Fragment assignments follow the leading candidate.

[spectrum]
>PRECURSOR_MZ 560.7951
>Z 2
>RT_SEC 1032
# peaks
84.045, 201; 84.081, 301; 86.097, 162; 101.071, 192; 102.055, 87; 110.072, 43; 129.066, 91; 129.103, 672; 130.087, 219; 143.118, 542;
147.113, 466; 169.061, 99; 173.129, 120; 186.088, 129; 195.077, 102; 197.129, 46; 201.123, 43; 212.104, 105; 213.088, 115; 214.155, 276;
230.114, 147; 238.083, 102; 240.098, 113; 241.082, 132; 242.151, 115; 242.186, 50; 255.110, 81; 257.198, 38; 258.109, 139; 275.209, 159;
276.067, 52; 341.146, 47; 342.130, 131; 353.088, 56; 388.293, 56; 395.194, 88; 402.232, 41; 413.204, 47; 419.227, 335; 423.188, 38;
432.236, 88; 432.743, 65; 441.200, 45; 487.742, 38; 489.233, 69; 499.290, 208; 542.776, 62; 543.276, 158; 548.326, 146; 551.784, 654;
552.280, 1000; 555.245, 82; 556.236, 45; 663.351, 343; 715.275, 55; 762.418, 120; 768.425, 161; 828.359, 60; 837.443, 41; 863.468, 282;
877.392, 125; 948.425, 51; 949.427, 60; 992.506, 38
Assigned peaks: 84.045 (imm E-H2O), 84.081 (imm K-NH3), 86.097 (imm L/I), 101.071 (a1+), 102.055 (imm E), 129.103 (y1-H2O+), 130.087 (y1-NH3+), 147.113 (y1+), 173.129 (int(TV-CO)), 201.123 (int(TV)), 230.114 (a2+), 240.098 (b2-H2O+), 241.082 (b2-NH3+), 242.186 (int(LK)), 257.198 (y2-H2O+), 258.109 (b2+), 275.209 (y2+), 276.067 (int(DC[Carbamidomethyl])), 341.146 (b3-H2O+), 342.130 (b3-NH3+), 388.293 (y3+), 432.236 (y7++), 441.200 (b4-NH3+), 548.326 (y4+), 551.784 (precursor-H2O++), 552.280 (precursor-NH3++), 555.245 (b5-H2O+), 663.351 (y5+), 715.275 (b6-H2O+), 762.418 (y6+), 828.359 (b7-H2O+), 863.468 (y7+), 992.506 (y8+)
Sequence: QETVDC[Carbamidomethyl]LKK
Est. probability: 0.99
Chemical formula: C46H81N13O17S; Calculated monoisotopic mass: 1119.5594 Da; Precursor mass error: +14.5 ppm; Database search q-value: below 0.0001; Stretches of unproven order: none

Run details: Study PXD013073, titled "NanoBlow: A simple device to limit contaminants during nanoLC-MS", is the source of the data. The sample comes from Mus musculus. Sample details: material: brain tryptic digest; dose: 100 ng peptide injected. The digesting enzyme was trypsin. These are HCD spectra acquired on Q Exactive.